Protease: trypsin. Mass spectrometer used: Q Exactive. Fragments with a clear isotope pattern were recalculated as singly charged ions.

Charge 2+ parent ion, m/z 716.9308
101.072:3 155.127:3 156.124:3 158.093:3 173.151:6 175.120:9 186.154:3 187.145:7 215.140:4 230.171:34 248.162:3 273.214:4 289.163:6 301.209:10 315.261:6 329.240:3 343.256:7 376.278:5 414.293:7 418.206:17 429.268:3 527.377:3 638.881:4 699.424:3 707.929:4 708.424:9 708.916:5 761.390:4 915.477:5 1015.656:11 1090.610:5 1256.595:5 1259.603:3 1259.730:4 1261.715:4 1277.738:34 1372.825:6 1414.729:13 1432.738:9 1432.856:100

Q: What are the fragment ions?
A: {"1432.856": "precursor+", "230.171": "cleaved tag", "418.206": "y_4+", "1015.656": "b_5+", "708.424": "precursor-NH3++", "175.120": "y_1+", "343.256": "b_1+", "289.163": "y_3+", "315.261": "a_1+", "1090.610": "y_8+", "707.929": "precursor-H2O++", "158.093": "y_1-NH3+"}

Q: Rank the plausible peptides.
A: [+229.1629]-ILSK[+229.1629]DEGGR
Conf.: very high
Other possibilities: none